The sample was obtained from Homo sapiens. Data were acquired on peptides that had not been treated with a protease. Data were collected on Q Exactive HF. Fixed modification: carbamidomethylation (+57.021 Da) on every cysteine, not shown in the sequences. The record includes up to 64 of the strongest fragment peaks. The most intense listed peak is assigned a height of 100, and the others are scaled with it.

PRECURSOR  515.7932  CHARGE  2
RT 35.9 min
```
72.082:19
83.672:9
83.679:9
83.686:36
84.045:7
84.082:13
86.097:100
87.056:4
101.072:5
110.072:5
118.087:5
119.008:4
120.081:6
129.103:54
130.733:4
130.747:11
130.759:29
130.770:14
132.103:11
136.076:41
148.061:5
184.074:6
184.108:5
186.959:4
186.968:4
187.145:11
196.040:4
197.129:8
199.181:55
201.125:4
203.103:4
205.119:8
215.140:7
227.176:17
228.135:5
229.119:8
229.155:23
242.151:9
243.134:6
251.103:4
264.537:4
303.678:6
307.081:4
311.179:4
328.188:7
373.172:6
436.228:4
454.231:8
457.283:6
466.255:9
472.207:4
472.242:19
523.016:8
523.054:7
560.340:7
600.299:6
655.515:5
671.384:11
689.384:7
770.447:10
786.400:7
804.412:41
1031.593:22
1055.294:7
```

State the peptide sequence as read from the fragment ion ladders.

The precursor at m/z 515.7932, charge 2+, has a neutral mass of 1029.572 Da.

Reading the y ions from the C-terminus, with water plus a proton (19.018) as the start:
y1 118.087: +99.069 = V
y2 205.119: +87.032 = S
y? 560.340: +355.221 = a stretch that the mass alone does not identify
y? 689.384: +129.044 = E
y? 804.412: +115.028 = D
Interval from the last y ion to the full peptide (MH+): 226.17 = perhaps L/I + L/I

Sequence with mass gaps: (226.17 Da)DE(355.221 Da)SV.

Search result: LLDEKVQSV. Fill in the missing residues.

226.17 = LL (calculated 226.168)
355.221 = KVQ (calculated 355.222)
Total: 1029.571 Da calculated, 1029.572 Da from the precursor.

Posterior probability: 0.99
Fragment matches:
ion	m/z
V immonium	72.082
E-H2O immonium	84.045
K-NH3 immonium	84.082
L/I immonium	86.097
Q immonium	101.072
y1	118.087
a2	199.181
y2	205.119
b2	227.176
internal DEK	373.172
internal DEKV	472.242
y5	560.340
y6	689.384
y7-H2O	786.400
y7	804.412